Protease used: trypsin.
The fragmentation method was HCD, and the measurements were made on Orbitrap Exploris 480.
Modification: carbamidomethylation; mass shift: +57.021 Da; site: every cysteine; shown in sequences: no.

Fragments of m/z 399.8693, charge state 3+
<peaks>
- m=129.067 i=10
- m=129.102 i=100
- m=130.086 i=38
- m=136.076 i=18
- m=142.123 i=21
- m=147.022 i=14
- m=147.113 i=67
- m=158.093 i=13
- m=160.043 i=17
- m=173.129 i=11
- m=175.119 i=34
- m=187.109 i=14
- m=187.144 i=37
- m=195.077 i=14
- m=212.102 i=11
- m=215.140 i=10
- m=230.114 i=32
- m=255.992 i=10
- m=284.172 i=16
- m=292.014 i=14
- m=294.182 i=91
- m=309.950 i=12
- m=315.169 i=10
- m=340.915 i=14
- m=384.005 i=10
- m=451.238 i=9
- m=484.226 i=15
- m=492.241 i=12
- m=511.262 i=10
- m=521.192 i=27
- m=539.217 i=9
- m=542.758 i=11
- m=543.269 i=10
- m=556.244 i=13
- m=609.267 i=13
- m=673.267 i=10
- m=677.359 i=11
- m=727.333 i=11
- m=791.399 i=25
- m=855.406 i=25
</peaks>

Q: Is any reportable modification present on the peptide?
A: Yes - oxidation on M7.

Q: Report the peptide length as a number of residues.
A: 10 residues.

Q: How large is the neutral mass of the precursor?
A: Evaluating 3 × (m/z − 1.00728) gives 1196.586 Da.

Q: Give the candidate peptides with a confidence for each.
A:
#1 LTQNGKM[Oxidation]DFK: very strong

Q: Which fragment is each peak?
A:
129.102: y1-H2O
130.086: y1-NH3
147.113: y1
187.144: a2
215.140: b2
294.182: y2
492.241: y8++
539.217: y4-NH3
542.758: y9++
556.244: y4
677.359: y6-CH4SO
855.406: y7

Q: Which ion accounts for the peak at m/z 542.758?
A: The annotation at m/z 542.758 is y9++, which stands for the last 9 residues (TQNGKMDFK), charge 2+.

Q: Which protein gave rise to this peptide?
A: Vitellogenin (VG, Q27309), residues 1381 to 1390 (shared; other genes: 1).